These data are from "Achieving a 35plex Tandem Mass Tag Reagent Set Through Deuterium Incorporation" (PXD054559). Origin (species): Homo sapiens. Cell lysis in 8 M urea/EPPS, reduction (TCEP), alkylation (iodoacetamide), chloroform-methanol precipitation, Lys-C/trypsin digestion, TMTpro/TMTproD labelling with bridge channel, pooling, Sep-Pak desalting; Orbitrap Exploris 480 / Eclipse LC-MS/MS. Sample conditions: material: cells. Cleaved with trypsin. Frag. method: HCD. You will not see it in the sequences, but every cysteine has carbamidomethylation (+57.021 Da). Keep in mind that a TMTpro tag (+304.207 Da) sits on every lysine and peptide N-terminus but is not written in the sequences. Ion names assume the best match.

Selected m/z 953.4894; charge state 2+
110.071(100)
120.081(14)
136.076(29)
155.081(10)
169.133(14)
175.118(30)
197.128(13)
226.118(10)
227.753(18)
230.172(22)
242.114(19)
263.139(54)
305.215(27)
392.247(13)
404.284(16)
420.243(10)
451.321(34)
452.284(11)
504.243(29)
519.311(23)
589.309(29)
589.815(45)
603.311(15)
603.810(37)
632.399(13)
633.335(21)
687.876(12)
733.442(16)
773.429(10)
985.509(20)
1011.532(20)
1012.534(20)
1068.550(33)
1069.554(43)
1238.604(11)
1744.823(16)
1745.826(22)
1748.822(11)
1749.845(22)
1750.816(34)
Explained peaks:
- y1, 175.118
- y5, 633.335
- y10, 1238.604
- b1, 452.284
- immonium F, 120.081
- immonium Y, 136.076
- whole tag, 305.215
Assignment: FSEEEISFPPTYR
Reliability: 0.90
Monoisotopic mass: 1904.9481 Da | Mass error: +8.5 ppm | Matched intensity: 15% | Cleavages seen: 4 of 12 | Organism: Homo sapiens | Order not shown by the fragments: S2-E3, E4-F8, P9-Y12